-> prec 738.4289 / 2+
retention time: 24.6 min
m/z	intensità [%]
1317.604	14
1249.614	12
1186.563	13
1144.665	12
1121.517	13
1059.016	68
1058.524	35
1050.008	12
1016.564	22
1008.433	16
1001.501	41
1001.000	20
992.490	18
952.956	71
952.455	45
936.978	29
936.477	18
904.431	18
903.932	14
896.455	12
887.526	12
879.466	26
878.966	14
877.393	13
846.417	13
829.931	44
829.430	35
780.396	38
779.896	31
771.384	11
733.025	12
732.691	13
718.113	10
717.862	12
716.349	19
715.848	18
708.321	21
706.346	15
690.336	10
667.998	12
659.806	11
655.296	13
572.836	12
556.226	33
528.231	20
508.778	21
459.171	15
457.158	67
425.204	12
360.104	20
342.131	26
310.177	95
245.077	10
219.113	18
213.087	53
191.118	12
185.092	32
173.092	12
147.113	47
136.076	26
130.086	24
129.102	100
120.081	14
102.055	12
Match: AFIKEVEEKVGVK [90%]
Share of listed intensity explained: 19%
Cleavages seen: 5 of 12
Protein match: Adenylosuccinate synthetase (purA, Q6LXC0)
Peak labels: {"102.055": "immonium E", "120.081": "immonium F", "129.102": "y1-H2O", "130.086": "y1-NH3", "147.113": "y1", "191.118": "a2", "219.113": "b2", "508.778": "y9²⁺", "572.836": "y10²⁺", "887.526": "y8", "1016.564": "y9", "1144.665": "y10"}

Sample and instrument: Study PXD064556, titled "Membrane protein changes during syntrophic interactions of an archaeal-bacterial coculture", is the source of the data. Organisms in this study: Nitratidesulfovibrio vulgaris str. Hildenborough and Methanococcus maripaludis S2. The protease here was trypsin. Run on Orbitrap Exploris 480, fragmented with HCD.